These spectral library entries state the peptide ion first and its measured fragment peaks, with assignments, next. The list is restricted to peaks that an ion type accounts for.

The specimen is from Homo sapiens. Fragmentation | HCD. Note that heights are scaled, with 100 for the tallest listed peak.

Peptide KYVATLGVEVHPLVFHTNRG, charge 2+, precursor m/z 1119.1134
1846.9767 ... 9 <y17>
1775.9530 ... 12 <y16>
1674.9125 ... 16 <y15>
1561.8196 ... 52 <y14>
1506.8461 ... 14 <b14>
1504.8152 ... 12 <y13>
1405.7317 ... 28 <y12>
1276.6951 ... 25 <y11>
1197.6622 ... 30 <b11>
1177.6222 ... 51 <y10>
1110.6183 ... 22 <precursor-NH3^2>
1110.1100 ... 4 <precursor-H2O^2>
1060.6071 ... 12 <b10>
1042.5844 ... 15 <b10-H2O>
1040.5620 ... 100 <y9>
973.5363 ... 17 <y18^2>
961.5476 ... 14 <b9>
943.5165 ... 4 <y8>
924.5013 ... 11 <y17^2 M+1>
923.9936 ... 5 <y17^2>
888.4905 ... 5 <y16^2>
832.4965 ... 13 <b8>
830.4297 ... 12 <y7>
733.4286 ... 6 <b7>
731.3550 ... 34 <y6>
676.4044 ... 20 <b6>
658.3934 ... 14 <b6-H2O>
584.2952 ... 17 <y5>
563.3227 ... 13 <b5>
545.3142 ... 11 <b5-H2O>
462.2729 ... 14 <b4>
434.2784 ... 4 <a4>
391.2343 ... 6 <b3>
373.2246 ... 10 <b3-H2O>
292.1667 ... 4 <b2>
272.1631 ... 4 <internal-VAT>
254.1498 ... 5 <internal-VAT-H2O>
247.1441 ... 5 <internal-VF>
136.0757 ... 4 <imm(Y)>
120.0813 ... 11 <imm(F)>
110.0719 ... 9 <imm(H)>
ID confidence: 99%